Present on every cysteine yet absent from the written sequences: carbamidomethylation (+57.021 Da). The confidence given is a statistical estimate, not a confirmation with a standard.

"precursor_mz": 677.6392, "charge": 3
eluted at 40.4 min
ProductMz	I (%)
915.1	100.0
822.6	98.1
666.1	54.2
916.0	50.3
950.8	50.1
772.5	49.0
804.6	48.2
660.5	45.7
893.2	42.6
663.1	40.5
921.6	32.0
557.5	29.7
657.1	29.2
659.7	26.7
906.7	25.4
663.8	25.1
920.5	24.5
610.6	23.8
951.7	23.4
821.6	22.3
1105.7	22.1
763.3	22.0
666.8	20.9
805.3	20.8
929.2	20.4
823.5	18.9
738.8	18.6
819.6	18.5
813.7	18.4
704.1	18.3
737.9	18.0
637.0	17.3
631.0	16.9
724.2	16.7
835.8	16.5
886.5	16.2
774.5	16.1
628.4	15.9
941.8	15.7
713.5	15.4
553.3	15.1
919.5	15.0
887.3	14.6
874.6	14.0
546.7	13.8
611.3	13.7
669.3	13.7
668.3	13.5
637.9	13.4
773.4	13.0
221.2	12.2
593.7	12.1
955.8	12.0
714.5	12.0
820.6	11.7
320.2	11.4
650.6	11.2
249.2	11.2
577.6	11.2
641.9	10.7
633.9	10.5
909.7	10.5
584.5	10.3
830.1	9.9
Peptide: MAGQTGAAAETYQGVPVWR, carrying a calcium ion in place of two protons (+37.947 Da) at an undetermined site
Assignment confidence: 90%
Close rivals: none close
Protein's organism: Trypanosoma brucei
Observed mass: 2029.896 Da
Fragment assignments:
557.5 → y4
713.5 → y6
1105.7 → y9
553.3 → y9 2+
637.0 → y10 2+
822.6 → y15 2+
886.5 → y16 2+
915.1 → y17 2+
950.8 → y18 2+
659.7 → b13 2+
737.9 → b15 2+
835.8 → b17 2+
929.2 → b18 2+

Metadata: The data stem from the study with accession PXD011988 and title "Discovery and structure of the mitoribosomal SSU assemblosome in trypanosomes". The sample material stems from Trypanosoma brucei brucei TREU927. Enzyme used for proteolysis: trypsin. Data were collected on LTQ Orbitrap Elite. The fragment scans are low resolution (about ±0.5 m/z).